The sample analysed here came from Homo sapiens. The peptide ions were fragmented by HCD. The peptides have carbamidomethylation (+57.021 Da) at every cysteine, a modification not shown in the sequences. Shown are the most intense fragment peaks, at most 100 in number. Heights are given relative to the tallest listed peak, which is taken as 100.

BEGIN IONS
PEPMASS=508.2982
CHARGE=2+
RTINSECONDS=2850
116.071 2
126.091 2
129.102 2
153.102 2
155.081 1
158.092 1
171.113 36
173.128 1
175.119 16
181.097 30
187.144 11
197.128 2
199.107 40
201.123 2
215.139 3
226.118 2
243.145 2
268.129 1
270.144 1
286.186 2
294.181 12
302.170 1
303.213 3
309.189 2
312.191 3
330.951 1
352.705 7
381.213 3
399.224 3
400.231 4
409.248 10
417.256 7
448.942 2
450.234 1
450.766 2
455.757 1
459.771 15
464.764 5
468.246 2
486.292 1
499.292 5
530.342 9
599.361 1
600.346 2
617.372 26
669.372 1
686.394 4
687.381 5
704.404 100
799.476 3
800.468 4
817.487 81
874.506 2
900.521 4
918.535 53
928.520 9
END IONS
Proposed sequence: PTISSINKR, 99%
Modifications: none
Molecular formula: C43H78N14O14
Precursor mass error: -0.3 ppm
Bond coverage: 8 of 8
Measured neutral mass: 1014.582 Da
Order not fixed by the main ion series: none
Interpreted peaks: 158.092 [y1-NH3], 171.113 [a2], 173.128 [int IS-CO], 175.119 [y1], 181.097 [b2-H2O], 187.144 [int TI-CO], 197.128 [int TI-H2O], 199.107 [b2], 201.123 [int IS], 215.139 [int TI], 243.145 [int NK], 286.186 [y2-NH3], 294.181 [b3-H2O], 302.170 [int TIS], 303.213 [y2], 309.189 [y5++], 312.191 [b3], 352.705 [y6++], 381.213 [b4-H2O], 399.224 [b4], 400.231 [y3-NH3], 409.248 [y7++], 417.256 [y3], 450.766 [y8-H2O++], 459.771 [y8++], 468.246 [b5-H2O], 499.292 [precursor-H2O++], 530.342 [y4], 599.361 [y5-H2O], 600.346 [y5-NH3], 617.372 [y5], 686.394 [y6-H2O], 687.381 [y6-NH3], 704.404 [y6], 799.476 [y7-H2O], 800.468 [y7-NH3], 817.487 [y7], 900.521 [y8-H2O], 918.535 [y8]